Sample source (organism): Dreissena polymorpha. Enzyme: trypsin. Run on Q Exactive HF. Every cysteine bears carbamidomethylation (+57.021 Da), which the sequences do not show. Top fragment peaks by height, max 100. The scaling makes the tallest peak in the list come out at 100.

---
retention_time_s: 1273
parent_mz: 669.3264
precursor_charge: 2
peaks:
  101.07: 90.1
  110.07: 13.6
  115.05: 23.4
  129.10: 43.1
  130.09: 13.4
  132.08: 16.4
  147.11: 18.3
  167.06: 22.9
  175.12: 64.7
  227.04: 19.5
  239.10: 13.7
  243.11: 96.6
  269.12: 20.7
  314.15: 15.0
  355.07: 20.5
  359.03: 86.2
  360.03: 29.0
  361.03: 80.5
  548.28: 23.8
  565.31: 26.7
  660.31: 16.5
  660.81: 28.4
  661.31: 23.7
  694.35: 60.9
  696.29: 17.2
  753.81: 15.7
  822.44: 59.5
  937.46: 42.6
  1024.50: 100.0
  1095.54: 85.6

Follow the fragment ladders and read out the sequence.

The precursor, m/z 669.3264 with charge state 2+, has neutral mass 1336.638 Da.

y-ion series, C-terminus onward, starting at 19.018 (water plus a proton):
y1 175.12: +156.10 = R
y(n) 565.31: +390.19 = residues not identified by this step
y(n) 694.35: +129.04 = E
y(n) 822.44: +128.09 = K
y(n) 937.46: +115.02 = D
y(n) 1024.50: +87.04 = S
y(n) 1095.54: +71.04 = A
Remaining mass between the last y ion and MH+: 242.11 = maybe N + Q; order not shown

The b-ion series, read from the N-terminus, with a start of 1.007 (one proton):
b(n) 115.05: +114.04 = maybe N, or G + G
b(n) 243.11: +128.06 = Q
b(n) 314.15: +71.04 = A

What the steps support is [114.04]QASDKE[390.19]R; they leave the rest open.

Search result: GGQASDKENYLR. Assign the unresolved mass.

- GG: calculated 114.043, observed 114.04
- NYL: calculated 390.190, observed 390.19
Total: 1336.637 Da calculated, 1336.638 Da from the precursor.

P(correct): 0.99
Annotated peaks:
Imm-Q 101.07
b2 115.05
y1 175.12
b3 243.11
b4 314.15
y9++ 548.28
y4 565.31
prec-H2O++ 660.31
prec-NH3++ 660.81
y5 694.35
y6 822.44
y7 937.46
y8 1024.50
y9 1095.54